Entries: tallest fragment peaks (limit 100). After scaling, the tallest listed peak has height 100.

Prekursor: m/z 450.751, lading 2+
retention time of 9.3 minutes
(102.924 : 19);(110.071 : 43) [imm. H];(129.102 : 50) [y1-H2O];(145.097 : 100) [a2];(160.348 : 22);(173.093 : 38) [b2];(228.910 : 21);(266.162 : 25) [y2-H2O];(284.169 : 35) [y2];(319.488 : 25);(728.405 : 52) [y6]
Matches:
1. TASMLLHK [fairly confident, 90%]
Mods: none
Molecular formula: C39H69N11O11S
Theoretical neutral mass: 899.4899 Da
Backbone bonds with an ion: 2 of 7
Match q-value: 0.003
Protein: Peptidase S58 family protein (CPZ25_009640, A0A2A5T8F0)
Location: 316-323
Species: Eubacterium maltosivorans
Precursor neutral mass: 899.487 Da

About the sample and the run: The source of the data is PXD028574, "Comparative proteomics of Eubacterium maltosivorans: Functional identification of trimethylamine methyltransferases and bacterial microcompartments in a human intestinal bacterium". Sample source (organism): Eubacterium maltosivorans. Recorded for this sample: material: cells; medium: basal medium with 2.5 g/L peptone and 2.5 g/L yeast extract; time: late exponential phase. The enzyme used for digestion was trypsin. The measurements used Orbitrap Exploris 480 as the mass spectrometer and HCD for fragmentation.